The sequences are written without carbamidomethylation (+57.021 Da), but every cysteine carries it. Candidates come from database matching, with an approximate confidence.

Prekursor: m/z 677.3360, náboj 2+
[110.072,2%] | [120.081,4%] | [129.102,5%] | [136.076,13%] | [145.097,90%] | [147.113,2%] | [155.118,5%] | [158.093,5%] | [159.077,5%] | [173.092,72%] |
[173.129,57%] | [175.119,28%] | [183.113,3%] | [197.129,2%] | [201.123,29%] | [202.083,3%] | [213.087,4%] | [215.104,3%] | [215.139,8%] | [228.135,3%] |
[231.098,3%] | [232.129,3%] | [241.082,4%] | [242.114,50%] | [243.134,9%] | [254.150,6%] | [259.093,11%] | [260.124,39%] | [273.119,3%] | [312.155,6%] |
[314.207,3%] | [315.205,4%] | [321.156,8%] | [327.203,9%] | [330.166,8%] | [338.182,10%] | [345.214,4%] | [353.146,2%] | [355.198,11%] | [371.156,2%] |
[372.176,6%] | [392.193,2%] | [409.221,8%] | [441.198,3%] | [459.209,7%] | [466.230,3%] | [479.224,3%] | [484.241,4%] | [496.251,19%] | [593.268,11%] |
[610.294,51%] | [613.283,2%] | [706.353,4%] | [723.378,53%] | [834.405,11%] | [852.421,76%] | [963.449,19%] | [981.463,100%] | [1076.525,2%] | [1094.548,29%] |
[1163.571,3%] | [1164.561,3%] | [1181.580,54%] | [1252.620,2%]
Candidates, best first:
1. TASLEEINSAYR 99%
Intensity explained: 93%
Backbone bonds with an ion: 11 of 11
Neutral mass: 1352.657 Da
Assigned peaks:
136.076	immonium Y
145.097	a2
158.093	y1-17
159.077	int AS
173.092	b2
173.129	int SL-28
175.119	y1
183.113	int SL-18
201.123	int SL
202.083	int NS
215.139	int LE-28
228.135	int IN
231.098	int EE-28
232.129	a3
241.082	int EE-18
242.114	b3-18
243.134	int LE
259.093	int EE
260.124	b3
273.119	int NSA
312.155	int SLE-18
321.156	y2-17
330.166	int SLE
338.182	y2
355.198	b4-18
372.176	int LEE
392.193	y3-17
409.221	y3
459.209	int SLEE
479.224	y4-17
484.241	b5-18
496.251	y4
593.268	y5-17
610.294	y5
613.283	b6-18
706.353	y6-17
723.378	y6
834.405	y7-18
852.421	y7
963.449	y8-18
981.463	y8
1094.548	y9
1163.571	y10-18
1164.561	y10-17
1181.580	y10
1252.620	y11

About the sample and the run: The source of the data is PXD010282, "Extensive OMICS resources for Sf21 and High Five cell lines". Species in the dataset: Spodoptera frugiperda and Trichoplusia ni. Sample details: strain: Sf21; material: cells; extract: tryptic peptides, high pH reversed-phase prefractionated; method: MaxQuant Andromeda peak list, HCD FTMS. The enzyme used for digestion was trypsin. Where isotope peaks gave a fragment's charge, it was converted to its singly charged m/z.